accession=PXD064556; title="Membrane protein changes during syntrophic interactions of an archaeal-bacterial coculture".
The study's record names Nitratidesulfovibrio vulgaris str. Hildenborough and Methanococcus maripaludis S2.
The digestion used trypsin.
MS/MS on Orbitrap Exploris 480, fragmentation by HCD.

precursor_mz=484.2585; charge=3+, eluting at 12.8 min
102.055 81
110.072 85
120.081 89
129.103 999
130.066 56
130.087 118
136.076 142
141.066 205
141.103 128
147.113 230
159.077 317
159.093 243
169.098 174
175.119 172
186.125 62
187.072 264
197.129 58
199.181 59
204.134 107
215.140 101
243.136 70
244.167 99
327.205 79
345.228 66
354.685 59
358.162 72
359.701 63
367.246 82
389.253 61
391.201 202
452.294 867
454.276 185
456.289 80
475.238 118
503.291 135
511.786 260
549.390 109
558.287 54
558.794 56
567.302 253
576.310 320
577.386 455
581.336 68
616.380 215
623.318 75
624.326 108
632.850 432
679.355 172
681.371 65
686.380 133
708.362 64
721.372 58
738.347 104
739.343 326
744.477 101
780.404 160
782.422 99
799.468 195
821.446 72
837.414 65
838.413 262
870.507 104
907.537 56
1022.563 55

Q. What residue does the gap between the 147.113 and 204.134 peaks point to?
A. The two peaks differ by 57.021; this matches glycine (G), residue mass 57.021.

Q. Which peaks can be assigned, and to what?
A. y1-H2O 129.103, y11 2+ 632.850, y10 2+ 576.310, a2 159.077, b2 187.072, y9 2+ 511.786, y10-H2O 2+ 567.302, y1 147.113, y6 616.380, y8 2+ 454.276, imm. Y 136.076, y5 503.291, y1-NH3 130.087, b11 2+ 624.326, y2 204.134, y7 744.477, imm. E 102.055, internal LED 358.162, y2-H2O 186.125, y4 389.253, y8 907.537, y9 1022.563

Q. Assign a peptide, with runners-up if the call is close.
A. GELEDYKLNGKGK
Confidence in the match: firm, 99%
Alternatives: none found

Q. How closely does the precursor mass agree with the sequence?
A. Compared with the calculated m/z (484.2561), the error amounts to +5.0 ppm.

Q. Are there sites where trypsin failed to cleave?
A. The number of missed sites is 2: after K7 and K11.

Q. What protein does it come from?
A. Transcriptional regulator (MMP1213, Q6LXY1, Methanococcus maripaludis), residues 41 to 53.